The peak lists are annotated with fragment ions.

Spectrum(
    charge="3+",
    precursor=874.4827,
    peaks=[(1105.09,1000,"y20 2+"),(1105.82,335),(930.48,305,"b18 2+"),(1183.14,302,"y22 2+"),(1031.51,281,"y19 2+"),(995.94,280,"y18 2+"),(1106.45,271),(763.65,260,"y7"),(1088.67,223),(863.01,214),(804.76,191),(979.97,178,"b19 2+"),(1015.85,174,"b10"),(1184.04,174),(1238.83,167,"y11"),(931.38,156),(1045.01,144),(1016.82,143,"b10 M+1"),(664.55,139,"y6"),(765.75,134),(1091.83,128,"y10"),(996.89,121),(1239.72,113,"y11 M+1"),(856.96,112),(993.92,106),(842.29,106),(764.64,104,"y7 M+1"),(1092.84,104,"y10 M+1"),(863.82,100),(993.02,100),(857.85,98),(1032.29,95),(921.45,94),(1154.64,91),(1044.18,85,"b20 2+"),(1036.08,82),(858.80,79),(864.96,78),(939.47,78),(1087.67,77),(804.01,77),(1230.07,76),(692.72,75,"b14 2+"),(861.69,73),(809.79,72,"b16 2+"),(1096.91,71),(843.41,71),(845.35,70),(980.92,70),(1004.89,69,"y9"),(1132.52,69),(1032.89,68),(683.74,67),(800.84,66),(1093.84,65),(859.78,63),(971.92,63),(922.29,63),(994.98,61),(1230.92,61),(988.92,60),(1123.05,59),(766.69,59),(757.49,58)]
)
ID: SGLGVFANLRPATVFSQLVESSTLK
Confidence in the match: firm
Modified residues: none
Precursor error: +1.5 ppm
Cleavages seen: 11 of 24
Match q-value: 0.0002
Protein: 3-isopropylmalate dehydrogenase (SELMODRAFT_159446, D8SYE8)
Neutral mass: 2620.426 Da

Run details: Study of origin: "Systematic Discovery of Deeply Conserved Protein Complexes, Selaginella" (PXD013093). The analysed material came from Selaginella moellendorffii. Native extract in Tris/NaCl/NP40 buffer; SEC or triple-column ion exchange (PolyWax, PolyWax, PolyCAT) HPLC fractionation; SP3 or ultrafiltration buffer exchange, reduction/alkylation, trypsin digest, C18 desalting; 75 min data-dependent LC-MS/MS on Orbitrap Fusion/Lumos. Sample conditions: run type: fraction series; material: green tissue; extract: native protein extract, size exclusion chromatography; fraction: SEC fraction 23. Peptides were generated by digestion with trypsin. Measurements were performed with Orbitrap Fusion Lumos as the instrument. Fragments were measured at unit resolution, so match them within 0.5 m/z.